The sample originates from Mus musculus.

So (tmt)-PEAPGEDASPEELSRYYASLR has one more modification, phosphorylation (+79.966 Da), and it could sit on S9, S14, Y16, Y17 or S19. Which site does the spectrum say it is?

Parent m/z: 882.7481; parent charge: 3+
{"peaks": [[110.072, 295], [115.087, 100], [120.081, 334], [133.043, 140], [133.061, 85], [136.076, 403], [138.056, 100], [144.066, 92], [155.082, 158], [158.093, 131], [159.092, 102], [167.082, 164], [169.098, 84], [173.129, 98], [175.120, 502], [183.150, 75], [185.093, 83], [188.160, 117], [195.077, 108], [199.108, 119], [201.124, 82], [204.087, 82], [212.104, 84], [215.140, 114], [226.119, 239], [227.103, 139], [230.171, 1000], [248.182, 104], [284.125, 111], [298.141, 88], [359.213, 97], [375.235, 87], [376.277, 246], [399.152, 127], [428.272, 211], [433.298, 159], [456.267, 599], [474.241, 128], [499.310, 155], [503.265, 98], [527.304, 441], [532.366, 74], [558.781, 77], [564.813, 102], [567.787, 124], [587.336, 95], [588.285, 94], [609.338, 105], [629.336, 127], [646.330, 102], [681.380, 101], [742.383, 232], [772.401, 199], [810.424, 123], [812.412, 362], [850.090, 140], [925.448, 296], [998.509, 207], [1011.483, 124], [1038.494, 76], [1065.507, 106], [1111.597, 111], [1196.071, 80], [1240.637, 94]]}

Position of the modification: S9. Written out: (tmt)-PEAPGEDAS(ph)PEELSRYYASLR. S9 fits y9^2 at 564.813, y10^2 at 629.336 and y12^2 at 742.383; the alternative, S14, fails to. The modification must be on S9, not on Y16, to fit y10^2 at 629.336, y12^2 at 742.383 and y6 at 772.401. Placement on S9 fits y10^2 at 629.336, y12^2 at 742.383 and y6 at 772.401; placement on Y17 does not.

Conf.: 99%
Assigned peaks:
Y immonium	136.076
PG internal	155.082
y1-NH3	158.093
AP internal	169.098
LS-CO internal	173.129
y1	175.120
PE-CO internal	199.108
LS internal	201.124
APG internal	226.119
PE internal	227.103
whole tag	230.171
PGE internal	284.125
EAP internal	298.141
y3	375.235
PGED internal	399.152
a2	428.272
b2	456.267
a3	499.310
b3	527.304
y9^2	564.813
y5	609.338
y10^2	629.336
b5	681.380
y12^2	742.383
y6	772.401
b6	810.424
y14-H3PO4^2	812.412
p-H3PO4^3	850.090
b7	925.448
y8-NH3	998.509
y18-H3PO4^2	1011.483
b9-H3PO4	1065.507
y9-NH3	1111.597
y10-NH3	1240.637